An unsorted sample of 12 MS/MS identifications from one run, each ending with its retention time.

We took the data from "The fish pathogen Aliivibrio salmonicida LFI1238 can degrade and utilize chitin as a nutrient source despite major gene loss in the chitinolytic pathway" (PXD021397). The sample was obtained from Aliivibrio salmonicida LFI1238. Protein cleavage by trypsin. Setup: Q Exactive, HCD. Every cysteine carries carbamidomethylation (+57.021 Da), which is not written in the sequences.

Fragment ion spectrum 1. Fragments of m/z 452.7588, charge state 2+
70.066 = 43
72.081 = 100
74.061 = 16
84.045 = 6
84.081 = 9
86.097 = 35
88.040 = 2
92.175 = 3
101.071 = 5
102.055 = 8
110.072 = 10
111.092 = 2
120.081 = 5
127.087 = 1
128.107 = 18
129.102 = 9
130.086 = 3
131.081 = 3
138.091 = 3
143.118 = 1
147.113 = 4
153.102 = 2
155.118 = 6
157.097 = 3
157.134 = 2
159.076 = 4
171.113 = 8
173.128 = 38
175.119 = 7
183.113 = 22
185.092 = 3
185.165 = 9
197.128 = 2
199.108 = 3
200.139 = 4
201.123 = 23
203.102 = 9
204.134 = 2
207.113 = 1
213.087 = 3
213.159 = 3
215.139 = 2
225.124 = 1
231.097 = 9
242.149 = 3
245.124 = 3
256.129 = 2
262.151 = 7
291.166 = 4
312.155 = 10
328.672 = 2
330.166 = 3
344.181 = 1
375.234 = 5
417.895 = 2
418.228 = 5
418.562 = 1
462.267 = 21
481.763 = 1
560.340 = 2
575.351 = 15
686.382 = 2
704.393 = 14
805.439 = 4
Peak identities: 72.081 (immonium V); 74.061 (immonium T); 84.045 (immonium E-H2O); 86.097 (immonium L/I); 102.055 (immonium E); 173.128 (a2); 175.119 (y1); 183.113 (b2-H2O); 201.123 (b2); 203.102 (int TE-CO); 213.087 (int TE-H2O); 231.097 (int TE); 245.124 (y2-NH3); 262.151 (y2); 312.155 (b3-H2O); 330.166 (b3); 344.181 (int TEL); 375.234 (y3); 462.267 (y4); 575.351 (y5); 686.382 (y6-H2O); 704.393 (y6); 805.439 (y7)
Candidates, best first:
- VTELSLSR: almost certain
Retention time: 19.9 min

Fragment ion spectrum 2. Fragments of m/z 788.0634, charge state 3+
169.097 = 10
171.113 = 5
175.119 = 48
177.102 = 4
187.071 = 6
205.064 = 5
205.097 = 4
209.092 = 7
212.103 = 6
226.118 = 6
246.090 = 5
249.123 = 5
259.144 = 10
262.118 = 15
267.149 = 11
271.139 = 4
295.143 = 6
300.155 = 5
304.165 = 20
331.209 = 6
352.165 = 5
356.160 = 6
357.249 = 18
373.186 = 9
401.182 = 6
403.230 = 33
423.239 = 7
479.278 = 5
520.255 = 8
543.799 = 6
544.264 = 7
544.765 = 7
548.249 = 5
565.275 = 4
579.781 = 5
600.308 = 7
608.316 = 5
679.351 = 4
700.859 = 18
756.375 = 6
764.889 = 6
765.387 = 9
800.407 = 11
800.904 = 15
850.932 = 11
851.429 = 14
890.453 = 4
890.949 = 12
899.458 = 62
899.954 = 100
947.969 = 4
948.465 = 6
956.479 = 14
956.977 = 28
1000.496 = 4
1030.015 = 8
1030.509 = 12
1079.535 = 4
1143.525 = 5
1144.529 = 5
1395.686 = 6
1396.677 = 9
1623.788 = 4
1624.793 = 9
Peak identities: 175.119 (y1); 300.155 (int EGL); 304.165 (b3); 352.165 (int GFF); 403.230 (y3); 479.278 (y8 2+); 543.799 (y9 2+); 548.249 (b5-NH3); 565.275 (b5); 608.316 (y10 2+); 700.859 (y12 2+); 756.375 (y13-NH3 2+); 764.889 (y13 2+); 765.387 (y13 2+ iso1); 800.407 (y14 2+); 800.904 (y14 2+ iso1); 850.932 (y15 2+); 851.429 (y15 2+ iso1); 890.453 (y16-H2O 2+); 890.949 (y16-NH3 2+); 899.458 (y16 2+); 899.954 (y16 2+ iso1); 947.969 (y17-NH3 2+); 948.465 (y17-NH3 2+ iso1); 956.479 (y17 2+); 956.977 (y17 2+ iso1); 1030.015 (y18 2+); 1030.509 (y18 2+ iso1)
Candidates, best first:
- VGFFNPTAQGQEEGLRLDLDR: almost certain
Retention time: 44.5 min

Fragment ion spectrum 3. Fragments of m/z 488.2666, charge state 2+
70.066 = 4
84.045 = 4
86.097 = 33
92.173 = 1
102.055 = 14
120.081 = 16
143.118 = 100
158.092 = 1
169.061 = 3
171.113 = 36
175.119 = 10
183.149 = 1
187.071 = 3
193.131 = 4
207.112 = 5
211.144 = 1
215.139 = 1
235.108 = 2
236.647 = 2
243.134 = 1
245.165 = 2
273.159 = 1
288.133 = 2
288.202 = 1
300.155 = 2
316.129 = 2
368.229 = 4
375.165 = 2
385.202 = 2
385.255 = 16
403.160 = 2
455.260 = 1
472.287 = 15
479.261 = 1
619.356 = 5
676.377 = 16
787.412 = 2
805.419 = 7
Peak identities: 70.066 (immonium P); 84.045 (immonium E-H2O); 86.097 (immonium L/I); 102.055 (immonium E); 120.081 (immonium F); 143.118 (a2); 158.092 (y1-NH3); 169.061 (int EG-H2O); 171.113 (b2); 175.119 (y1); 183.149 (int PL-CO); 187.071 (int EG); 207.112 (int FS-CO); 211.144 (int PL); 215.139 (int LE-CO); 235.108 (int FS); 236.647 (y4 2+); 243.134 (int LE); 288.202 (y2); 300.155 (b3); 368.229 (y3-NH3); 385.255 (y3); 455.260 (y4-NH3); 472.287 (y4); 479.261 (p-H2O 2+); 619.356 (y5); 676.377 (y6); 787.412 (y7-H2O); 805.419 (y7)
Candidates, best first:
- GLEGFSPLR: almost certain
Retention time: 32.2 min

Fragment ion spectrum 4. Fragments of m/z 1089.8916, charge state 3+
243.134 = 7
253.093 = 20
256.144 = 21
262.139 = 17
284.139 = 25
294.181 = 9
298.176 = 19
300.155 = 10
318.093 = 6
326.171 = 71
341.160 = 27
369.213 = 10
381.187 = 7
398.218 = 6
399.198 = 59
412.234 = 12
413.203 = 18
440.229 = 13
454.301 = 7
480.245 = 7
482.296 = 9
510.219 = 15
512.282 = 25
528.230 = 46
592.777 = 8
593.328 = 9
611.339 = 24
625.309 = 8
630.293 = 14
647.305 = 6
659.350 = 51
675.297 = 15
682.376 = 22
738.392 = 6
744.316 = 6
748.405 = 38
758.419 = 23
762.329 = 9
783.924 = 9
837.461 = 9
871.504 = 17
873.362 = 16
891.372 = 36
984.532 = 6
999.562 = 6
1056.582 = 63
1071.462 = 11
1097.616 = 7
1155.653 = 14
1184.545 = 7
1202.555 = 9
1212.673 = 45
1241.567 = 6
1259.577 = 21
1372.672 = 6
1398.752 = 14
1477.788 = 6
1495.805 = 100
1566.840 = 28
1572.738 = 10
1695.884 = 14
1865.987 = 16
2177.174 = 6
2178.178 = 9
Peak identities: 243.134 (int LE); 253.093 (int HD); 256.144 (int PW-CO); 262.139 (y2); 284.139 (int PW); 298.176 (b3); 300.155 (int GLE); 318.093 (int DSD); 326.171 (int PID); 341.160 (int PWG); 369.213 (int PTLG); 381.187 (y3-H2O); 398.218 (int FIH); 399.198 (y3); 413.203 (int PIDS); 440.229 (int PWGV); 482.296 (int PTLGL); 512.282 (y4); 528.230 (int PIDSD); 611.339 (int PTLGLE); 625.309 (int PWGVGQ); 659.350 (y5); 675.297 (int PIDSDF); 748.405 (y13 2+); 758.419 (y6); 783.924 (y14 2+); 871.504 (y7); 999.562 (y8); 1056.582 (y9); 1155.653 (y10); 1212.673 (y11); 1398.752 (y12); 1477.788 (y13-H2O); 1495.805 (y13); 1566.840 (y14); 1695.884 (y15); 1865.987 (y17); 2177.174 (y20); 2178.178 (y20 iso1)
Candidates, best first:
- SLPIDSDFSEPTLGLEAPWGVGQLVFIHDK: almost certain
Retention time: 66.3 min

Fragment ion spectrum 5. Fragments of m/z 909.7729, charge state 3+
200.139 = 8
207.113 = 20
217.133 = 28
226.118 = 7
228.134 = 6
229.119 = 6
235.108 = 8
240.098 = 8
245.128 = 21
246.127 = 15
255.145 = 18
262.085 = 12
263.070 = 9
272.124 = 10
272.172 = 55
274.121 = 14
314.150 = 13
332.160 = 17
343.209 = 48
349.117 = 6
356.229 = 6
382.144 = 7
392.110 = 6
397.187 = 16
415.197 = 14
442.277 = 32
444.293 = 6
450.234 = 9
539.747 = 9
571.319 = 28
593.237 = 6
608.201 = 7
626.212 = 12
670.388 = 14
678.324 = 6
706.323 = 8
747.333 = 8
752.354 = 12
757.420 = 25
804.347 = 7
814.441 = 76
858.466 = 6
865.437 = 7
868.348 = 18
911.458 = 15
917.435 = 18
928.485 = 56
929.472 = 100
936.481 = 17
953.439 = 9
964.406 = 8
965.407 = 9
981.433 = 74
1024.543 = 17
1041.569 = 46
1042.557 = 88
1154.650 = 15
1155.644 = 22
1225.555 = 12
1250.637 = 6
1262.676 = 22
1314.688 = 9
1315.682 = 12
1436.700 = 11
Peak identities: 200.139 (int NI-CO); 207.113 (a2); 217.133 (int PF-CO); 228.134 (int NI); 229.119 (int VE); 235.108 (b2); 245.128 (int PF); 246.127 (int CI-CO); 255.145 (y2-NH3); 262.085 (int TC); 263.070 (int M(+15.99)D); 272.172 (y2); 274.121 (int CI); 314.150 (int PFS-H2O); 332.160 (int PFS); 343.209 (y3); 349.117 (int STC); 356.229 (int KNI); 382.144 (b3); 392.110 (int M(+15.99)DE); 442.277 (y4); 539.747 (b9 2+); 571.319 (y5); 593.237 (int PFSTC); 608.201 (b5-H2O); 626.212 (b5); 670.388 (y6); 706.323 (int PFSTCI); 757.420 (y7); 804.347 (b7-CH4SO); 814.441 (y8); 865.437 (y16-NH3 2+); 868.348 (b7); 911.458 (y9-NH3); 917.435 (b8-CH4SO); 928.485 (y9); 953.439 (a8); 964.406 (b8-NH3); 965.407 (b8-NH3 iso1); 981.433 (b8); 1024.543 (y10-NH3); 1041.569 (y10); 1042.557 (y19-H2O 2+); 1154.650 (y11); 1225.555 (b10); 1314.688 (y12); 1315.682 (y12 iso1)
Candidates, best first:
- SFM(+15.99)DEKNIPFSTCILNGSVEVAPR: almost certain
Retention time: 44.9 min

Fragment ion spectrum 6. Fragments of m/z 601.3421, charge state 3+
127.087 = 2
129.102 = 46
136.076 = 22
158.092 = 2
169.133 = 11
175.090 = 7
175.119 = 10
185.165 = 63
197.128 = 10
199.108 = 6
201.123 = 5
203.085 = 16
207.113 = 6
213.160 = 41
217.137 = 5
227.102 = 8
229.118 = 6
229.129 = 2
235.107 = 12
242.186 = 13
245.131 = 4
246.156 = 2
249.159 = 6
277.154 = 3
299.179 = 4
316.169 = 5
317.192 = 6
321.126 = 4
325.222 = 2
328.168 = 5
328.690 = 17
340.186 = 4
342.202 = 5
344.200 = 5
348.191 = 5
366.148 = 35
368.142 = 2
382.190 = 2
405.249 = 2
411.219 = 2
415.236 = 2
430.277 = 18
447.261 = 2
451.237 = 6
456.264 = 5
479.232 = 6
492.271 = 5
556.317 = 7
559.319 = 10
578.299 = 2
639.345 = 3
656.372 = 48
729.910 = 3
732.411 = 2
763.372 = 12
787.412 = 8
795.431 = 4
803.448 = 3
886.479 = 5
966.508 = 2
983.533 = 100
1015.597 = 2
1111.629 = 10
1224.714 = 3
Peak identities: 136.076 (immonium Y); 158.092 (y1-NH3); 169.133 (int PV-CO); 175.090 (int MA-CO); 175.119 (y1); 185.165 (a2); 197.128 (int PV); 199.108 (int PE-CO); 203.085 (int MA); 207.113 (int AY-CO); 213.160 (b2); 217.137 (int LM-CO); 227.102 (int PE); 229.129 (y2-NH3); 235.107 (int AY); 242.186 (int LK); 245.131 (int LM); 246.156 (y2); 249.159 (int YL-CO); 277.154 (int YL); 316.169 (int LMA); 317.192 (y3); 325.222 (int KPV); 328.168 (int PVM); 328.690 (y6 2+); 340.186 (int PEL); 344.200 (b3); 348.191 (int AYL); 366.148 (int MAY); 405.249 (int YLK); 415.236 (b4); 430.277 (y4); 456.264 (int KPVM); 479.232 (int LMAY); 492.271 (y9 2+); 556.317 (y10 2+); 559.319 (y5); 578.299 (b5); 639.345 (y6-NH3); 656.372 (y6); 729.910 (y13 2+); 787.412 (y7); 795.431 (y14 2+); 886.479 (y8); 966.508 (y9-NH3); 983.533 (y9); 1015.597 (b9); 1111.629 (y10); 1224.714 (y11)
Candidates, best first:
- VLMAYLKPVMPELAAR: almost certain
Retention time: 44.2 min

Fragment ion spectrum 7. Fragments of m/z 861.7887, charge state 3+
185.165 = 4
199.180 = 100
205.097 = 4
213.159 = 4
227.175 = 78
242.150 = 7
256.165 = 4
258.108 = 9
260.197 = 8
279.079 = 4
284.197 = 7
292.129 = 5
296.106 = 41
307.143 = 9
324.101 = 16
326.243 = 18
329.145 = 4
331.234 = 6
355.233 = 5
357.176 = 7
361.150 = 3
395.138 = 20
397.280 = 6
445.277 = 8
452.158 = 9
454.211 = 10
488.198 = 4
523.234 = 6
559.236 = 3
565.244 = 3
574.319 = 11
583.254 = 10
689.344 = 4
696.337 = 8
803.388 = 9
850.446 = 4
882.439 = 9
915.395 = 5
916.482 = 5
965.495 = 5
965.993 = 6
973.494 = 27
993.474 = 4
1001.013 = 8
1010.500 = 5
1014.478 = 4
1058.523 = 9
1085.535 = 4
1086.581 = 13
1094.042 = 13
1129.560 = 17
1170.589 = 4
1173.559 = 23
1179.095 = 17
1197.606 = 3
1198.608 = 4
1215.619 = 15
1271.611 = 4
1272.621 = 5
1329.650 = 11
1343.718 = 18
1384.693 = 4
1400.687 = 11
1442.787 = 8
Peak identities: 185.165 (int IV-CO); 199.180 (a2); 213.159 (int IV); 227.175 (b2); 242.150 (int VAA); 258.108 (int EQ); 260.197 (y2); 284.197 (int IVA); 326.243 (b3); 329.145 (int AADA); 331.234 (y3); 355.233 (int IVAA); 357.176 (int EQV); 397.280 (b4); 445.277 (y4); 488.198 (int TEEQ); 574.319 (y5); 689.344 (y6); 803.388 (y7); 850.446 (y15 2+); 965.495 (y17 2+); 965.993 (y17 2+ iso1); 973.494 (y9); 1001.013 (y18 2+); 1058.523 (y19 2+); 1085.535 (y20-NH3 2+); 1086.581 (y10); 1094.042 (y20 2+); 1129.560 (y21 2+); 1170.589 (y22-NH3 2+); 1179.095 (y22 2+); 1197.606 (y11-H2O); 1198.608 (y11-H2O iso1); 1215.619 (y11); 1343.718 (y12); 1442.787 (y13)
Candidates, best first:
- LIVAADATEEQVKELGLNDENALK: almost certain
Probable co-eluting peptide: CYAGVYQSVIEFCK [z=2] - 307.143 (y2); 324.101 (b2); 395.138 (b3); 452.158 (b4); 454.211 (y3); 583.254 (y4); 696.337 (y5); 882.439 (y7); 1010.500 (y8); 1173.559 (y9); 1272.621 (y10); 1329.650 (y11); 1400.687 (y12)
Retention time: 41.2 min

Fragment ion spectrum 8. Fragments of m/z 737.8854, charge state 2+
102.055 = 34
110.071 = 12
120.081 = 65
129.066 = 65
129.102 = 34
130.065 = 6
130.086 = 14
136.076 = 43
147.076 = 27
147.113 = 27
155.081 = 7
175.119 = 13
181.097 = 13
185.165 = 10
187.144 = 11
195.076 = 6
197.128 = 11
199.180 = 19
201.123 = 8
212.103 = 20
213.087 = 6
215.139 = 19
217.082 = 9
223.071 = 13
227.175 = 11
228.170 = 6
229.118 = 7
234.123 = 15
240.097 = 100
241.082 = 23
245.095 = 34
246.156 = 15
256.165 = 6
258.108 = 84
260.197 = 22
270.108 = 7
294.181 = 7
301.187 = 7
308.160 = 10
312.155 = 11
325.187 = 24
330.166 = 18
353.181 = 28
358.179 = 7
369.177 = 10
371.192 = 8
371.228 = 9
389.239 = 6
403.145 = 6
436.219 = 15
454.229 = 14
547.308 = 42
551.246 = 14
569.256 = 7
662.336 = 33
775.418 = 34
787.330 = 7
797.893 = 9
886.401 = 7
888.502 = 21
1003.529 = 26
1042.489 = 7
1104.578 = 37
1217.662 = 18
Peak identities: 102.055 (a1); 129.102 (y1-H2O); 130.086 (y1-NH3); 147.113 (y1); 187.144 (int IT-CO); 197.128 (int IT-H2O); 199.180 (int LL-CO); 201.123 (int DL-CO); 215.139 (int IT); 217.082 (int TD); 227.175 (int LL); 229.118 (int DL); 240.097 (b2-H2O); 241.082 (b2-NH3); 258.108 (b2); 260.197 (y2); 312.155 (int ITD-H2O); 330.166 (int ITD); 353.181 (b3-H2O); 371.192 (b3); 371.228 (y3-H2O); 389.239 (y3); 403.145 (int DGTE); 454.229 (b4-H2O); 547.308 (y5); 569.256 (b5-H2O); 662.336 (y6); 775.418 (y7); 888.502 (y8); 1003.529 (y9); 1104.578 (y10); 1217.662 (y11)
Candidates, best first:
- EQITDLLDGTELK: almost certain
Retention time: 48.1 min

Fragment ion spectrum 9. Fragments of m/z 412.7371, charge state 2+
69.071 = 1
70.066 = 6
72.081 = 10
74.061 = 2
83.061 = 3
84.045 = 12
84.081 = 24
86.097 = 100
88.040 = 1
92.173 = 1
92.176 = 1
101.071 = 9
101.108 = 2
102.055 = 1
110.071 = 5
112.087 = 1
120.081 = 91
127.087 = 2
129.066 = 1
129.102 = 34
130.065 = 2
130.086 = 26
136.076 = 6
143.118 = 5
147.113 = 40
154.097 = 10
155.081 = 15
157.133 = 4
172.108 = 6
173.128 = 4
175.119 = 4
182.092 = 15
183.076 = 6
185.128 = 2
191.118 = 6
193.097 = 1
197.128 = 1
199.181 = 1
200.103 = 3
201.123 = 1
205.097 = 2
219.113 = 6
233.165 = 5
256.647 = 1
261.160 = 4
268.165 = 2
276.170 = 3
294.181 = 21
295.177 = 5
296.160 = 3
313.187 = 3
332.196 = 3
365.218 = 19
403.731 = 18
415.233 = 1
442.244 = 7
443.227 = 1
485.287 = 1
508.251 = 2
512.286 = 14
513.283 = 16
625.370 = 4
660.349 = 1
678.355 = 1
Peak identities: 84.045 (immonium Q-NH3); 84.081 (immonium K-NH3); 86.097 (immonium L/I); 101.071 (a1); 101.108 (immonium K); 120.081 (immonium F); 129.102 (y1-H2O); 130.086 (y1-NH3); 147.113 (y1); 157.133 (int AL-CO); 172.108 (a2); 182.092 (b2-H2O); 183.076 (b2-NH3); 185.128 (int AL); 191.118 (int FA-CO); 200.103 (b2); 219.113 (int FA); 233.165 (int LF-CO); 256.647 (y4 2+); 261.160 (int LF); 276.170 (y2-H2O); 294.181 (y2); 295.177 (b3-H2O); 296.160 (b3-NH3); 313.187 (b3); 332.196 (int ALF); 365.218 (y3); 403.731 (p-H2O 2+); 442.244 (b4-H2O); 443.227 (b4-NH3); 512.286 (y4); 513.283 (b5-H2O); 625.370 (y5); 660.349 (b6-H2O); 678.355 (b6)
Candidates, best first:
- QALFAFK: almost certain
Retention time: 31.3 min

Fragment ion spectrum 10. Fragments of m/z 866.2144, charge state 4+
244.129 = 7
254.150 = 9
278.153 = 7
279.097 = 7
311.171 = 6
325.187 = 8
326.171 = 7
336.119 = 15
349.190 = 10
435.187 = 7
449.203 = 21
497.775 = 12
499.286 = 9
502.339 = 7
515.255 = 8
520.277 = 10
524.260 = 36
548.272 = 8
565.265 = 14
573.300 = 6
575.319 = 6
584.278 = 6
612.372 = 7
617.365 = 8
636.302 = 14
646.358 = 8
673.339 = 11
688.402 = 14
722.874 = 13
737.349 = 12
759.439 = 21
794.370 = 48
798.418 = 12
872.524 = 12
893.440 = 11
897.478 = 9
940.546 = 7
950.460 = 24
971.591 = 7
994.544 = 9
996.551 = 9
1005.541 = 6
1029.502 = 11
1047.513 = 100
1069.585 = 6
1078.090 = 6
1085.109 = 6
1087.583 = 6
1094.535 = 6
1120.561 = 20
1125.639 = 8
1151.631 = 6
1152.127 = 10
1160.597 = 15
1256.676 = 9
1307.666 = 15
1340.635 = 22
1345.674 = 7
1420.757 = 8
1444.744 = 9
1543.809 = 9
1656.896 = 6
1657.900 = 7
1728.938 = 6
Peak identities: 244.129 (int DK); 254.150 (int PGV); 278.153 (y2); 279.097 (int YD); 311.171 (int PGVG); 325.187 (int PQV); 336.119 (int GYD); 349.190 (y3); 435.187 (int GYDV); 449.203 (b4); 502.339 (int KLFL); 515.255 (y11-H2O 2+); 520.277 (a5); 524.260 (y11 2+); 548.272 (b5); 565.265 (y5); 636.302 (y6); 673.339 (b12 2+); 722.874 (b13 2+); 737.349 (y7); 794.370 (y8); 893.440 (y9); 950.460 (y10); 1005.541 (b9); 1029.502 (y11-H2O); 1047.513 (y11); 1069.585 (b20-NH3 2+); 1078.090 (b20 2+); 1120.561 (b10); 1151.631 (b21 2+); 1152.127 (b21 2+ iso1); 1160.597 (y12); 1307.666 (y13); 1345.674 (b12); 1420.757 (y14); 1444.744 (b13); 1543.809 (b14); 1656.896 (b15); 1657.900 (b15 iso1)
Candidates, best first:
- LGYDVTISRDPQVVLAADKLFLPGVGTASEAMK: almost certain
Probable co-eluting peptide: RANQLSQLTLMPLDAFYVEGSDK [z=3] - 798.418 (b7); 1125.639 (b10); 1256.676 (b11); 1340.635 (y12)
Retention time: 53.3 min

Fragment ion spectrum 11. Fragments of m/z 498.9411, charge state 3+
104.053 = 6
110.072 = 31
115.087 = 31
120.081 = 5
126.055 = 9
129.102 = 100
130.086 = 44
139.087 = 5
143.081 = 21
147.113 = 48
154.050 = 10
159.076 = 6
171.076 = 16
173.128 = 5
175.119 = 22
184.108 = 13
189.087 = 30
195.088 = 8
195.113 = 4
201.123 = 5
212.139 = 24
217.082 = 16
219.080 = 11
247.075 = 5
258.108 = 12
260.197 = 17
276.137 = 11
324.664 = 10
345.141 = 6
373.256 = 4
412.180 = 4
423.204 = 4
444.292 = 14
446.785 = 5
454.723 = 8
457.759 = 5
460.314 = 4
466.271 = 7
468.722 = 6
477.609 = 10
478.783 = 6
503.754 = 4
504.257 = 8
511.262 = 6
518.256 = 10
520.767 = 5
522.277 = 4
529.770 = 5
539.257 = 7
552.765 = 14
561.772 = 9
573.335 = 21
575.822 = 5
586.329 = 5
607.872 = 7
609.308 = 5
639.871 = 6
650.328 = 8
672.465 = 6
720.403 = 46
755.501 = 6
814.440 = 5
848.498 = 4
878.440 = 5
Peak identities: 104.053 (immonium M); 110.072 (immonium H); 129.102 (y1-H2O); 130.086 (y1-NH3); 147.113 (y1); 189.087 (a2); 217.082 (b2); 260.197 (y2); 412.180 (b7 2+); 446.785 (y8-CH4SO 2+); 460.314 (y4); 468.722 (b8 2+); 477.609 (p-CH4SO 3+); 478.783 (y8 2+); 511.262 (a5); 518.256 (b9 2+); 539.257 (b5); 552.765 (b10-H2O 2+); 561.772 (b10 2+); 575.822 (y10 2+); 607.872 (y11-CH4SO 2+); 609.308 (b11-H2O 2+); 639.871 (y11 2+); 672.465 (y6); 755.501 (y7-CH4SO)
Candidates, best first:
- SEKGHHM(+15.99)LVSIIK: almost certain
Retention time: 14.9 min

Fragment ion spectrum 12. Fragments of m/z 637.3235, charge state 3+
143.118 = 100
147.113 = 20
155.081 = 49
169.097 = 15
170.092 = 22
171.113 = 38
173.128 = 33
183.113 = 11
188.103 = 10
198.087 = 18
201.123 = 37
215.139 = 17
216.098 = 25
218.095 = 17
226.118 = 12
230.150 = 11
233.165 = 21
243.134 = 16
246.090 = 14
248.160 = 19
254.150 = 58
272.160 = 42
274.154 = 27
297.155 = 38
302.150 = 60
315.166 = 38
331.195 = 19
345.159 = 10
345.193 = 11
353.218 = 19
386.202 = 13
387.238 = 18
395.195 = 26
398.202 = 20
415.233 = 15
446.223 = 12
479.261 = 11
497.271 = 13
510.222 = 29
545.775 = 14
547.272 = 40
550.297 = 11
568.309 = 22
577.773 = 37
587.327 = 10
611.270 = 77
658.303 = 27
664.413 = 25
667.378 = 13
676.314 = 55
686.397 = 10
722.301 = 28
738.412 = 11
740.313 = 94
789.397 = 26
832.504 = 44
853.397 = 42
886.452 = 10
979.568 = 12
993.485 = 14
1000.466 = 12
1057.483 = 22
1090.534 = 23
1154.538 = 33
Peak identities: 143.118 (a2); 147.113 (y1); 155.081 (int PG); 169.097 (int AP); 171.113 (b2); 173.128 (int TV-CO); 183.113 (int TV-H2O); 188.103 (int NT-CO); 198.087 (int NT-H2O); 201.123 (int TV); 215.139 (int IT); 216.098 (int NT); 226.118 (int APG); 230.150 (y2-H2O); 243.134 (int IE); 248.160 (y2); 254.150 (b3-H2O); 272.160 (b3); 297.155 (int TVN-H2O); 302.150 (int PGF); 315.166 (int TVN); 331.195 (y3-CH4SO); 353.218 (b4-H2O); 386.202 (int NTVA); 395.195 (y3); 415.233 (int PGFI); 446.223 (y4-CH4SO); 510.222 (y4); 545.775 (y10-CH4SO 2+); 547.272 (y5-CH4SO); 568.309 (b6-H2O); 577.773 (y10 2+); 611.270 (y5); 667.378 (b7-H2O); 676.314 (y6-CH4SO); 722.301 (y6-H2O); 738.412 (b8-H2O); 740.313 (y6); 789.397 (y7-CH4SO); 853.397 (y7); 993.485 (y9-CH4SO); 1000.466 (y8); 1057.483 (y9); 1090.534 (y10-CH4SO); 1154.538 (y10)
Candidates, best first:
- GITVNTVAPGFIETDM(+15.99)TK: almost certain
Retention time: 39.9 min